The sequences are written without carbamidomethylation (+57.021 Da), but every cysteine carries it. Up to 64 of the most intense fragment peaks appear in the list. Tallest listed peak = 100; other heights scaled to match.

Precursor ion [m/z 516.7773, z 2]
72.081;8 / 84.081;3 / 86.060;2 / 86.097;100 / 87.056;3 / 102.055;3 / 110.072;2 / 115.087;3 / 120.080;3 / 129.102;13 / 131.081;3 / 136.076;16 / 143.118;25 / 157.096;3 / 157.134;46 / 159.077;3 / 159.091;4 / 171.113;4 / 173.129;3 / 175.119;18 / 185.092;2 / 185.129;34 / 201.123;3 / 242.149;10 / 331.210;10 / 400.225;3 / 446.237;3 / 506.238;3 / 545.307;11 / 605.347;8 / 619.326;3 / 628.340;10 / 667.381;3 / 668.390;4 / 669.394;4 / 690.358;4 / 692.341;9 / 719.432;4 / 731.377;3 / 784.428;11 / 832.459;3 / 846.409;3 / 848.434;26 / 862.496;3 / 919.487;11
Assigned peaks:
- y1, 175.12
- y3, 331.21
- y4, 446.24
- y5, 545.31
- y6, 692.34
- y8, 848.43
- b2, 185.13
- b3, 242.15
- y6-CH4SO, 628.34
- y8-CH4SO, 784.43
- a2, 157.13
- internal-GV-CO, 129.10
- internal-LG-CO, 143.12
- internal-GV, 157.10
- internal-LG, 171.11
- immonium V, 72.08
- immonium L/I, 86.10
Candidate: ALGVM(ox)VDGVR
Reliability: almost certain, 99%
Close rivals: none close
Chemical formula: C43H77N13O14S
Mass error: -3.2 ppm
Bonds covered: 7 of 9
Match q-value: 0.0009
Precursor neutral mass: 1031.540 Da
Order not shown by the fragments: A1-L2, G8-V9

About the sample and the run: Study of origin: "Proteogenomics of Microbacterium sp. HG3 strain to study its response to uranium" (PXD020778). Sample: Microbacterium sp. Conditions of this sample: strain: HG3. Enzyme: trypsin. The mass spectrometer was Q Exactive HF.